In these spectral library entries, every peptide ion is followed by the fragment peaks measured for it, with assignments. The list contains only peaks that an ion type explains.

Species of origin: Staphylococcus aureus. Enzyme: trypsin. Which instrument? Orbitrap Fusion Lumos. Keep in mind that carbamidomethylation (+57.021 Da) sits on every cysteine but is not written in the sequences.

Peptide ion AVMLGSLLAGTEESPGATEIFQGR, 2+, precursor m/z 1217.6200
- 143.118 (1) (a2)
- 171.112 (4) (b2)
- 175.119 (2) (y1)
- 232.139 (3) (y2)
- 302.153 (9) (b3)
- 360.198 (3) (y3)
- 371.226 (3) (LGSL internal)
- 389.185 (2) (MLGS internal)
- 415.237 (3) (b4)
- 472.253 (2) (b5)
- 507.268 (9) (y4)
- 541.281 (5) (b6-18)
- 559.289 (5) (b6)
- 620.353 (7) (y5)
- 644.376 (2) (a7)
- 654.364 (6) (b7-18)
- 672.373 (3) (b7)
- 850.438 (5) (y7)
- 921.471 (2) (y8)
- 978.495 (3) (y9)
- 1058.538 (3) (y10-17)
- 1075.555 (53) (y10)
- 1162.586 (36) (y11)
- 1291.630 (20) (y12)
- 1420.672 (23) (y13)
- 1521.719 (11) (y14)
- 1560.719 (6) (y15-18)
- 1578.737 (100) (y15)
- 1631.768 (5) (y16-18)
- 1632.755 (7) (y16-17)
- 1649.771 (85) (y16)
- 1762.854 (40) (y17)
- 1875.939 (11) (y18)
Estimated probability: 0.99